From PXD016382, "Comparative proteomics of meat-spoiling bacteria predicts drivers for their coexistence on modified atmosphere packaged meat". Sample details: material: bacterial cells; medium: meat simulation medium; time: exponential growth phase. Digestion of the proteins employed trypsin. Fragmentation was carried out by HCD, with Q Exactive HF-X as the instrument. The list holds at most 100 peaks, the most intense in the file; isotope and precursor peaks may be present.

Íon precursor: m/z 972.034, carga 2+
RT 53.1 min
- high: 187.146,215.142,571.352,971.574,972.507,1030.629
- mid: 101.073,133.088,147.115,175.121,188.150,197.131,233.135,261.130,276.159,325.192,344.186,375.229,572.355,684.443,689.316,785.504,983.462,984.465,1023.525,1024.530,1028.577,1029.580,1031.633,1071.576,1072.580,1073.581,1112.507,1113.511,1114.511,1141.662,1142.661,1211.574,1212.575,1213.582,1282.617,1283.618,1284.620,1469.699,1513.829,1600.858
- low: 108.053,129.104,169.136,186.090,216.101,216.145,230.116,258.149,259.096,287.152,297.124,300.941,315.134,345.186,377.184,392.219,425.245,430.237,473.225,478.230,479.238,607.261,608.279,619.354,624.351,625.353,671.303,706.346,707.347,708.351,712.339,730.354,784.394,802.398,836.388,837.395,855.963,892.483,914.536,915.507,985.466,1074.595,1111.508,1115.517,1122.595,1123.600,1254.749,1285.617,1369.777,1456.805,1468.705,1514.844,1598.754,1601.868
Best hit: LTQSGSDIINETLPVVEK, 99%
Chemical formula: C84H143N21O31; Monoisotopic mass: 1942.0259 Da; Bond coverage: 14 of 17; Taxon: Leuconostoc gasicomitatum; Measured neutral mass: 1942.053 Da; Residues whose order the peaks leave open: L1-T2, E11-T12, P14-V15
Fragment matches: y1 147.115; y2 276.159; y3 375.229; y5 571.352; y6 684.443; y8 914.536; y9 1028.577; y10 1141.662; y11 1254.749; y12 1369.777; y13 1456.805; y14 1513.829; y15 1600.858; b2 215.142; b4 430.237; b7 689.316; b8 802.398; y1-H2O 129.104; y2-H2O 258.149; y16-H2O^2+ 855.963; b2-H2O 197.131; b3-H2O 325.192; b7-H2O 671.303; b8-H2O 784.394; a2 187.146; int(ETL) 344.186; int(PVVE) 425.245; imm(Q) 101.073; a2 isotope 188.150; b2 isotope 216.145; y5 isotope 572.355; y9 isotope 1029.580; y10 isotope 1142.661; y14 isotope 1514.844; y15 isotope 1601.868